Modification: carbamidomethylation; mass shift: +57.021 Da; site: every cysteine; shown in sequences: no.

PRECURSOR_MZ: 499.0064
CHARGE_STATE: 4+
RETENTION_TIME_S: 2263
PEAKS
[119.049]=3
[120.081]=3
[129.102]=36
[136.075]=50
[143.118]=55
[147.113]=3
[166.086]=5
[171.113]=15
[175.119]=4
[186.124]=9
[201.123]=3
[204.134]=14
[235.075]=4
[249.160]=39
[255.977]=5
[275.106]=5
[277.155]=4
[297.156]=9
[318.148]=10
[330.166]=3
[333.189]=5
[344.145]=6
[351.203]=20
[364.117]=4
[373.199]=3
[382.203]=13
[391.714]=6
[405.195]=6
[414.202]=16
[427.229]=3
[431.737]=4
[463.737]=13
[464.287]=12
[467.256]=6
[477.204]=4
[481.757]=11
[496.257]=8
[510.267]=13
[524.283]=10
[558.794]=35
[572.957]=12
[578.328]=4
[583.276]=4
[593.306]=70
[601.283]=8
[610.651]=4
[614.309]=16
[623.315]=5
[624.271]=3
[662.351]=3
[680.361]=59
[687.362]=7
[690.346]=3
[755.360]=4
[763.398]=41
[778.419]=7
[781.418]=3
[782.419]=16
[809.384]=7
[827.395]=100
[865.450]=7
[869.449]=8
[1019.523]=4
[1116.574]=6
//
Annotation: 175.119 (y1 +R), 333.189 (y3 +SA), 496.257 (y4 +Y), 593.306 (y5 +P), 297.156 (y5^2+), 778.419 (y7 +GK), 865.450 (y8 +S), 481.757 (y9^2+ +P), 1019.523 (y10 +G), 510.267 (y10^2+), 1116.574 (y11 +P), 558.794 (y11^2+), 623.315 (y12^2+ +E), 687.362 (y13^2+ +K), 572.957 (y16^3+ +DDL), 610.651 (y17^3+ +I), 277.155 (b2 +YI), 614.309 (y12-H2O^2+), 249.160 (a2), 344.145 (int. IDD), 524.283 (int. PGPSGK), 136.075 (imm Y)
Sequence: YIDDLKEPGPSGKPYSAR
Confidence in the match: high, 99%
Mods: none | Molecular formula: C89H137N23O29 | Theoretical neutral mass: 1991.9953 Da | Intensity explained: 38% | Backbone bonds with an ion: 13 of 17 | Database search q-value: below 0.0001

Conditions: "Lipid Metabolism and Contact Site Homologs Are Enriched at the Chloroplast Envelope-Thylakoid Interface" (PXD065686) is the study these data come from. Taxonomy: Lathyrus oleraceus. The study asks how lipids move from the chloroplast envelope to the thylakoid membrane, testing for direct membrane contacts. Pea chloroplast membranes were split into inner envelope and thylakoid fractions and then separated on continuous sucrose gradients. Serial gradient fractions were profiled by proteomics to find proteins enriched in an intermediate-density membrane population. Enzyme: trypsin. Analysis was carried out on Orbitrap Eclipse.